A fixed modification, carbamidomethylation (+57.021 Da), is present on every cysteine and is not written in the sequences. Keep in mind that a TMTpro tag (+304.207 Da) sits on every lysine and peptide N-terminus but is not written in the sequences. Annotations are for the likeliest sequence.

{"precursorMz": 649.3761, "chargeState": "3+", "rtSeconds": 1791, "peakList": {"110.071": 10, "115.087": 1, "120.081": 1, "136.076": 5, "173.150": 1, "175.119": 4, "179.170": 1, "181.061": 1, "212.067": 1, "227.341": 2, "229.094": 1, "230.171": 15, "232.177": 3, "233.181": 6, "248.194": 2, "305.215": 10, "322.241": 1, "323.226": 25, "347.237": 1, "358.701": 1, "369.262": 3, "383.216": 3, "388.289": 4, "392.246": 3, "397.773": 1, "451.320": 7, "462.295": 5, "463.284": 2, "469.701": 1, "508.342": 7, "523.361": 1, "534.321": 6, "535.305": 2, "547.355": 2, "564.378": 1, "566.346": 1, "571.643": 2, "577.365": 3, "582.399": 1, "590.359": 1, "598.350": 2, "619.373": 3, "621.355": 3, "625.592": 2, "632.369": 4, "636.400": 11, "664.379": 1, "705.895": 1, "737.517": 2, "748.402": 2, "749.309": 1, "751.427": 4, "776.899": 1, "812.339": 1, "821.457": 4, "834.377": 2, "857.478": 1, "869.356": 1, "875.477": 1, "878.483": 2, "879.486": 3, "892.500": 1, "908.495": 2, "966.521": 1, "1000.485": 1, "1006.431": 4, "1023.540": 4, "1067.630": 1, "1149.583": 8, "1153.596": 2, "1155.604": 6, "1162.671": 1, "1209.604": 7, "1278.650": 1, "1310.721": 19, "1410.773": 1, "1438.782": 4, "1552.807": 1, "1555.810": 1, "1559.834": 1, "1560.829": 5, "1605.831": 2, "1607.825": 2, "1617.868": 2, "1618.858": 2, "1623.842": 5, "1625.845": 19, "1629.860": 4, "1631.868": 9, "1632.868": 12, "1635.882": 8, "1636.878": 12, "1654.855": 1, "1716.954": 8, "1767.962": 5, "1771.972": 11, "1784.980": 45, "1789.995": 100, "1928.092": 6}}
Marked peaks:
- 451.320: y1 +K
- 508.342: y2 +G
- 636.400: y3 +Q
- 751.427: y4 +N[+0.9840]
- 879.486: y5 +Q
- 966.521: y6 +S
- 1023.540: y7 +G
- 1209.604: y9 +GE
- 737.517: b1 +K
- 369.262: b1(2+)
- 397.773: b2(2+) +G
- 462.295: b3(2+) +E
- 1067.630: b5 +GS
- 534.321: b5(2+)
- 598.350: b6(2+) +Q
- 1310.721: b7 +N[+0.9840]
- 1438.782: b8 +Q
- 748.402: b9(2+) +G
- 619.373: y3-17
- 305.215: whole tag
Leading candidate: KGEGSQN[+0.9840]QGK
Confidence: very high
PTMs: deamidation on N7
Elemental formula: C64[13C]21H143N17[15N]6O27
Theoretical neutral mass: 1945.1050 Da
Precursor mass error: +0.7 ppm
Intensity explained: 19%
Protein: Ribosome-binding protein 1 (Rrbp1, F1M853)
Position in protein: 561-570
Taxon: Rattus norvegicus
Precursor neutral mass: 1945.106 Da
Residues whose order the peaks leave open: none

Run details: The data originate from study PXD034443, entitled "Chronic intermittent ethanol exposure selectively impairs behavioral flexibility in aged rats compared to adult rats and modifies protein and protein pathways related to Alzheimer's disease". Material from Rattus norvegicus was analysed. The sample: material: hippocampus; time: young adult (8 weeks old at start); tmt mix: ethanol gavage and water gavage rats; fraction: 4. Proteins were cut into peptides with trypsin. Mass spectrometer used: Q Exactive HF.